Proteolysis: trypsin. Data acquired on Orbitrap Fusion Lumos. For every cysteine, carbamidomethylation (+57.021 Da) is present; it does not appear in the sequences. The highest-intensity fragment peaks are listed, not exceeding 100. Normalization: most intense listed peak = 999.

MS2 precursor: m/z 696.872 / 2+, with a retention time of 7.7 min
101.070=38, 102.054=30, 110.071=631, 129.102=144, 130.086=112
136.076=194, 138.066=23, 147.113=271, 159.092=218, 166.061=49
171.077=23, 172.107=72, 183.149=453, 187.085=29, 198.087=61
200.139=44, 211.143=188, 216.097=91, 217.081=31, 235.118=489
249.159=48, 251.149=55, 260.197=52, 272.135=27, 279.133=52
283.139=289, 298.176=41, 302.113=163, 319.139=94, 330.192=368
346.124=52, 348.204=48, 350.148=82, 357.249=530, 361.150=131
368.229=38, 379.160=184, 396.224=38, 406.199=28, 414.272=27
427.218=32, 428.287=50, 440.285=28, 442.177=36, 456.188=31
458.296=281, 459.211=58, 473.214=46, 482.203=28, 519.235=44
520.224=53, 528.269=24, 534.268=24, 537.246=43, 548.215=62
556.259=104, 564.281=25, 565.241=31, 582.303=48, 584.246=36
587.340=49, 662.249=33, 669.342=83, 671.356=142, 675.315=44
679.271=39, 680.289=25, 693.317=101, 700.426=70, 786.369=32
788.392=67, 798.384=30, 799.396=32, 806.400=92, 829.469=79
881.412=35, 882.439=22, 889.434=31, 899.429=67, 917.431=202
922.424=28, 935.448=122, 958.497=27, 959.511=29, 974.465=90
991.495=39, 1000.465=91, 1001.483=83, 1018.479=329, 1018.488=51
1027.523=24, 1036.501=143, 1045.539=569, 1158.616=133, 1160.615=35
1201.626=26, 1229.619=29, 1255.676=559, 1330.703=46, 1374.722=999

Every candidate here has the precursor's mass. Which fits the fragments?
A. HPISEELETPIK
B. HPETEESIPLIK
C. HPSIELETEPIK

A fits best. Ion types: b and y; matched: 18 for A, 5 for B and 12 for C.

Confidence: 0.99
Explained peaks:
imm. E: 102.05
imm. H: 110.07
y1-H2O: 129.10
y1-NH3: 130.09
y1: 147.11
int(PI-CO): 183.15
int(PI): 211.14
int(SE): 217.08
b2: 235.12
y2: 260.20
int(PIS): 298.18
b3-H2O: 330.19
int(SEE): 346.12
b3: 348.20
y3: 357.25
int(PISE): 427.22
y4-H2O: 440.29
y4: 458.30
int(ISEE): 459.21
int(PISEE): 556.26
b5: 564.28
y5: 587.34
int(PISEEL): 669.34
b6-H2O: 675.32
b6: 693.32
y6: 700.43
b7-H2O: 788.39
b7: 806.40
y7: 829.47
b8-H2O: 917.43
b8: 935.45
y8: 958.50
b9-H2O: 1018.49
y9-H2O: 1027.52
b9: 1036.50
y9: 1045.54
y10: 1158.62
y11: 1255.68